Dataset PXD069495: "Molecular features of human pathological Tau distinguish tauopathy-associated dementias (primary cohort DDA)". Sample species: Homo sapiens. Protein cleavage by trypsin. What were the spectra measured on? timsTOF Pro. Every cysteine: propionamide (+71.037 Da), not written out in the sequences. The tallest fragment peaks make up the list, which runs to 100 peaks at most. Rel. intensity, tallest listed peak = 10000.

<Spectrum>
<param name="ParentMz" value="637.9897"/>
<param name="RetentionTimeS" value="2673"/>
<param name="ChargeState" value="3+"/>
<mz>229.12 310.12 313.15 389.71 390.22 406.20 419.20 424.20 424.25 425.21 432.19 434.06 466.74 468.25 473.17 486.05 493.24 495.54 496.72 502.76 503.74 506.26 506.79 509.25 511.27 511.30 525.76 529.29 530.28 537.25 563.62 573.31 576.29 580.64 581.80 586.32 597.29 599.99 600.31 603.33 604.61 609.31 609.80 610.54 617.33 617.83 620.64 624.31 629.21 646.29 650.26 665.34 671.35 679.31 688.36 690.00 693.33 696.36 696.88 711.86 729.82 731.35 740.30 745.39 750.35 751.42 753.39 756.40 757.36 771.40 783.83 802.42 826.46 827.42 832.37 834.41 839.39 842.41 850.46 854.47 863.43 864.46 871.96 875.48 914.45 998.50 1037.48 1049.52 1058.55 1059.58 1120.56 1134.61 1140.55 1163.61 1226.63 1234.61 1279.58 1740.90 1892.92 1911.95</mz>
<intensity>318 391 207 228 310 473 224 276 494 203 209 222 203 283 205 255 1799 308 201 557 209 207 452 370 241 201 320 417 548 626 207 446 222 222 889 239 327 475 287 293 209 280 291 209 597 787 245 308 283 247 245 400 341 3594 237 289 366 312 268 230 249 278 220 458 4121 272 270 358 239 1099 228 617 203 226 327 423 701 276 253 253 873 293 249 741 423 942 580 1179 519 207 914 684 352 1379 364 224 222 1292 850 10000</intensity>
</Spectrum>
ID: DGHLNKPICIAWSSSGR
Reliability: 99%
PTMs: only the fixed ones | Molecular formula: C82H130N26O25S | Mass error: +2.7 ppm | Explained intensity: 49% | Bonds covered: 10 of 16 | Source protein: Deubiquitinating protein VCPIP1 (VCPIP1, Q96JH7) | Species: Homo sapiens | Measured neutral mass: 1910.947 Da | Stretches of unproven order: D1-G2, H3-L4, P7-I8, S14-R17
Annotation: y4 406.20, y5 493.24, y6 679.31, y7 750.35, y8 863.43, y9 1037.48, y11 2+ 624.31, y12 2+ 688.36, y13 2+ 745.39, y15 3+ 580.64, b5 537.25, b6 665.34, b8 875.48, b9 1049.52, b10 2+ 581.80, b11 2+ 617.33, a5 509.25, parent 1911.95, internal AWSS 432.19, b11 2+ 13C 617.83